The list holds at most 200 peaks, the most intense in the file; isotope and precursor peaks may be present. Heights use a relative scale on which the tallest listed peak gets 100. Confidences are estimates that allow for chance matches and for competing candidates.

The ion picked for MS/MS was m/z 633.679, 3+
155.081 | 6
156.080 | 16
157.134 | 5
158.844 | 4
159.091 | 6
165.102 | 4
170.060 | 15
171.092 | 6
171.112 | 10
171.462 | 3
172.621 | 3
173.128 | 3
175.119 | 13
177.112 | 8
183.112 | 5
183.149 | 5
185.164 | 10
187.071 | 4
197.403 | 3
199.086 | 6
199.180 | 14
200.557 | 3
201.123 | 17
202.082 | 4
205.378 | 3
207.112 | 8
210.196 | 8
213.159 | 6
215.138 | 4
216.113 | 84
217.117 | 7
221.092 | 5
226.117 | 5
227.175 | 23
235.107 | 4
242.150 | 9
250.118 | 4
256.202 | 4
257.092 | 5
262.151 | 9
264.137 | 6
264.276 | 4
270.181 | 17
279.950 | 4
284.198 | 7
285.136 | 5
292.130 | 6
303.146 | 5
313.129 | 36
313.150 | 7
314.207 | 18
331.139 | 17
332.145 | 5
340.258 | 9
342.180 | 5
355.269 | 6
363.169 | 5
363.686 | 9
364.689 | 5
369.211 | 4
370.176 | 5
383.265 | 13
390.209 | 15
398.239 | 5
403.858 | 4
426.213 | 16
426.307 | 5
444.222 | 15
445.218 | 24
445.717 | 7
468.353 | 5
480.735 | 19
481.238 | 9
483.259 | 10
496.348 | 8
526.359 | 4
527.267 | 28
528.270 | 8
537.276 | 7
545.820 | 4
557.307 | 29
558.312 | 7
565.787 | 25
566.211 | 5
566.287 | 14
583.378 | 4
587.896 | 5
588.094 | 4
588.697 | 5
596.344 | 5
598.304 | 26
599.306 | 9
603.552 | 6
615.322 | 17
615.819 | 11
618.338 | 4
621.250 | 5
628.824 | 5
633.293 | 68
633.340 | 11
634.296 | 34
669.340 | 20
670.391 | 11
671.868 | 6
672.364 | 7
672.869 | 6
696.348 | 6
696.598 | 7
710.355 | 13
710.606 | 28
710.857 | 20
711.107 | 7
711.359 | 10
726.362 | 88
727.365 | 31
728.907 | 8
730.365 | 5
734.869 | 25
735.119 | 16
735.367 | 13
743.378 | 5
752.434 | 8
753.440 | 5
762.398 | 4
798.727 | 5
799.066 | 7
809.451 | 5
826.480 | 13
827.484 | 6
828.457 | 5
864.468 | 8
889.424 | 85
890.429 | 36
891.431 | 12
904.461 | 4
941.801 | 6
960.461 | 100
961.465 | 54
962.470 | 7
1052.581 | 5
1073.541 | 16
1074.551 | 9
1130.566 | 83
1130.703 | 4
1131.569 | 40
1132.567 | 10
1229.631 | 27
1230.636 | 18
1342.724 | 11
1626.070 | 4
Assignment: (+57.02)-WSLLLVGIAYGAAHQSR [90%]
Chemical formula: C87H135N25O23; Monoisotopic mass: 1898.0163 Da; Explained intensity: 69%; Backbone bonds with an ion: 16 of 16; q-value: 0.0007; Protein: ATP synthase F(0) complex subunit e, mitochondrial (ATPsynE, O77134); Residues: 17-33; Protein's organism: Drosophila melanogaster; Measured neutral mass: 1898.015 Da
Peak annotations:
imm. W: 159.091
internal-GI: 171.112
internal-SL-CO: 173.128
y1: 175.119
internal-SL-H2O: 183.112
internal-LV-CO: 185.164
internal-LL-CO: 199.180
internal-SL: 201.123
internal-AY-CO: 207.112
internal-LV: 213.159
a1: 216.113
a1 13C: 217.117
internal-YG: 221.092
internal-LL: 227.175
internal-AY: 235.107
internal-GIA: 242.150
y2: 262.151
y4²⁺: 264.137
internal-LVG: 270.181
internal-AYG: 292.130
a2: 303.146
b2-H2O: 313.129
internal-SLL: 314.207
b2: 331.139
b2 13C: 332.145
internal-LLL: 340.258
y7²⁺: 363.686
internal-LLVG: 383.265
y3: 390.209
b3-H2O: 426.213
b3: 444.222
y8²⁺: 445.218
y8²⁺ 13C: 445.717
y9²⁺: 480.735
y9²⁺ 13C: 481.238
y4: 527.267
y4 13C: 528.270
y10²⁺: 537.276
b4: 557.307
b4 13C: 558.312
y11²⁺: 565.787
y11²⁺ 13C: 566.287
y5: 598.304
y5 13C: 599.306
y12²⁺: 615.322
y12²⁺ 13C: 615.819
y6: 669.340
b5: 670.391
y13²⁺: 671.868
y13²⁺ 13C: 672.364
y13²⁺ 13C2: 672.869
y7: 726.362
y7 13C: 727.365
b7: 826.480
b7 13C: 827.484
y16²⁺: 828.457
y8: 889.424
y8 13C: 890.429
y8 13C2: 891.431
y9: 960.461
y9 13C: 961.465
y9 13C2: 962.470
y10: 1073.541
y10 13C: 1074.551
y11: 1130.566
y11 13C: 1131.569
y11 13C2: 1132.567
y12: 1229.631
y12 13C: 1230.636
y13: 1342.724

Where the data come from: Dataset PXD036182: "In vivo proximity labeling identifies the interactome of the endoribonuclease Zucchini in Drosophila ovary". The sample originates from Drosophila melanogaster. Sample conditions: material: ovary; extract: streptavidin-enriched biotinylated peptides. Proteins were subjected to digestion with trypsin. MS instrument: Orbitrap Eclipse | fragmentation: HCD.